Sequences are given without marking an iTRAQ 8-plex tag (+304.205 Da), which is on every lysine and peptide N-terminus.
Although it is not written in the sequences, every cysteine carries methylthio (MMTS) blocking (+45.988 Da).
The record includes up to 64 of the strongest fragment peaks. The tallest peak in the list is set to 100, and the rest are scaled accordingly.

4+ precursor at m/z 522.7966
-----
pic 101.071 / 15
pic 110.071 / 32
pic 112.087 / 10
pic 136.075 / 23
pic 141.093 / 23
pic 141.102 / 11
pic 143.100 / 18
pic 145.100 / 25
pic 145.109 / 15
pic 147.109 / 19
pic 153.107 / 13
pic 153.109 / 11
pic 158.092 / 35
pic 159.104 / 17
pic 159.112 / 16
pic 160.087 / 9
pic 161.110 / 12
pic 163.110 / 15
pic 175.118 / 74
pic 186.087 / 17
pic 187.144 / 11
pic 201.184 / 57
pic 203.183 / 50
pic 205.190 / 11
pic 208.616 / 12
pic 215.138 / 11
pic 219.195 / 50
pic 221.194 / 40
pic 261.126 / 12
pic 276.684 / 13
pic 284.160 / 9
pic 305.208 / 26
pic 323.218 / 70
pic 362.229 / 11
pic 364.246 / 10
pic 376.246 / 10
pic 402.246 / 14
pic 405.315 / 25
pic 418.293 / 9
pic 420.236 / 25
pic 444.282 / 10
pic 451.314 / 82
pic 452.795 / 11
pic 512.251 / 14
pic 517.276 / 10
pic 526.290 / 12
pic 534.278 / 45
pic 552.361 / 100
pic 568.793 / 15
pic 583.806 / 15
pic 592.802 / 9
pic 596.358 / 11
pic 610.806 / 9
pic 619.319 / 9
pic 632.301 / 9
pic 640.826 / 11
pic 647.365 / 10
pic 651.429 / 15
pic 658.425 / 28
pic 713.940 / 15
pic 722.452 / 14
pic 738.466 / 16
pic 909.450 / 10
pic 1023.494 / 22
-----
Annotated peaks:
mz,ion
451.314,y1
552.361,y2
276.684,y2²⁺
651.429,y3
738.466,y4
909.450,b7
1023.494,b8
305.208,cleaved tag
Best candidate: NASSSTGNITLSVTK 0.90
PTMs: only the fixed ones; Calculated monoisotopic mass: 2087.1684 Da; Precursor error: -5.3 ppm; Intensity explained: 20%; Cleavages seen: 6 of 14; Neutral mass: 2087.157 Da; Order not fixed by the main ion series: N1-G7, I9-L11

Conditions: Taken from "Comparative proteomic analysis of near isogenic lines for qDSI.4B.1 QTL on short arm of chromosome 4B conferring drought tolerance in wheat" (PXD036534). The sample was prepared from Triticum aestivum. The sample: strain: near-isogenic line pair qDSI.4B.1-8; material: flag leaf; time: 7 days after anthesis; fraction: 8. Peptides were produced with trypsin as the protease. Instrument for these spectra: Q Exactive HF.